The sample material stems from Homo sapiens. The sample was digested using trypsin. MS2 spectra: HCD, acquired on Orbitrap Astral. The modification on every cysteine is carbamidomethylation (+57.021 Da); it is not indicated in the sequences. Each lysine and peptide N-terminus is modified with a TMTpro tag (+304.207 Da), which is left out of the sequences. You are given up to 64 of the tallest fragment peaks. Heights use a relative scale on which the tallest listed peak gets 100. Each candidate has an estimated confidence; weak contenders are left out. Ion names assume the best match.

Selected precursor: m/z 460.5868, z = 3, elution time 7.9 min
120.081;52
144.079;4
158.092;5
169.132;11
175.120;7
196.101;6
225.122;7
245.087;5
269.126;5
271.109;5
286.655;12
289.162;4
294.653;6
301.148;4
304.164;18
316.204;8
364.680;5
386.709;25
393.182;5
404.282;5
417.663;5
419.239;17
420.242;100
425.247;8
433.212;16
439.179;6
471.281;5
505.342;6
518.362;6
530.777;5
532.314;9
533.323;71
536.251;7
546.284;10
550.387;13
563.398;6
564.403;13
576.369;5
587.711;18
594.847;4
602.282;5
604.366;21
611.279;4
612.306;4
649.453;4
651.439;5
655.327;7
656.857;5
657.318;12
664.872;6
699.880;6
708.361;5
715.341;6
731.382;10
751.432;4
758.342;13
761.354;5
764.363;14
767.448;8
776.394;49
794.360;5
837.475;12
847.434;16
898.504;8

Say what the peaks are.
175.120 = y1 +R | 304.164 = y2 +E | 776.394 = y6 | 847.434 = y7 +A | 420.242 = b1 +D | 533.323 = b2 +L | 604.366 = b3 +A | 751.432 = b4 +F | 158.092 = y1-NH3 | 612.306 = y5-NH3 | 576.369 = a3 | 120.081 = immonium F

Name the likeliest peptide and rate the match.
DLAFEVPER
Confidence: 95%
Could also be: nothing close

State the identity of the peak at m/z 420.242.
The identity of the m/z 420.242 peak is b1: the first residue (D), charge 1+.